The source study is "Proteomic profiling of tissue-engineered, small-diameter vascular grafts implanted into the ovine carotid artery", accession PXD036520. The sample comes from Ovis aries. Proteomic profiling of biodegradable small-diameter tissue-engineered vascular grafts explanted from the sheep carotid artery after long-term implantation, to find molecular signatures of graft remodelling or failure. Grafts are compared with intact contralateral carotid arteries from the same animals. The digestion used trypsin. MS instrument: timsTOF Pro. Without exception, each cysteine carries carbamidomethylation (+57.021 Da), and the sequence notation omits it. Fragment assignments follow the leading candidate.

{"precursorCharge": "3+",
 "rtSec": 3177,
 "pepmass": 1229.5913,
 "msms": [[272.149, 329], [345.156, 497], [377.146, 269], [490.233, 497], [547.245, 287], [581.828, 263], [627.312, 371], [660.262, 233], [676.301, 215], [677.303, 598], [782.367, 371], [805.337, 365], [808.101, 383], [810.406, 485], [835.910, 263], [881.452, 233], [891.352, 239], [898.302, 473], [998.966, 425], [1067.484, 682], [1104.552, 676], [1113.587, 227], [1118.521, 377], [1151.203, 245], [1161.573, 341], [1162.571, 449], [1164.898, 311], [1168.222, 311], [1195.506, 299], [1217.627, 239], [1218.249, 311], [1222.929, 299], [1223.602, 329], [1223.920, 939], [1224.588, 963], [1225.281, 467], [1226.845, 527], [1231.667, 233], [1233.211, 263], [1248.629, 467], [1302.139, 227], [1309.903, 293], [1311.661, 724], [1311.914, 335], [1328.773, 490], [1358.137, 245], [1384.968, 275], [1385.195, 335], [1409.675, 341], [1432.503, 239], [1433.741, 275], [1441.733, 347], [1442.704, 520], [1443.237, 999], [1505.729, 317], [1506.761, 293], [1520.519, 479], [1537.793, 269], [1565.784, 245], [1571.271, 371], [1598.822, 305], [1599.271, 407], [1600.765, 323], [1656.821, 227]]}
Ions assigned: 377.146: b3 | 490.233: b4 | 547.245: b5 | 627.312: y5 | 676.301: b6 | 782.367: y12++ | 805.337: b7 | 998.966: y16++ | 1161.573: y19++ | 1195.506: b10 | 1223.602: parent-H2O+++ | 1223.920: parent-NH3+++ | 1302.139: y22-NH3++ | 1441.733: y24++ | 1599.271: y27++
Candidates:
#1 FNDLGEEN[+0.9840]FQGLVLIAFSQYLQQCPFDEHVK (confidence 0.45)
#2 FNDLGEENFQ[+0.9840]GLVLIAFSQYLQQCPFDEHVK (confidence 0.25)
#3 FNDLGEENFQGLVLIAFSQYLQQCPFDEHVK as its M+1 isotope (confidence 0.05)
Measured neutral mass: 3685.752 Da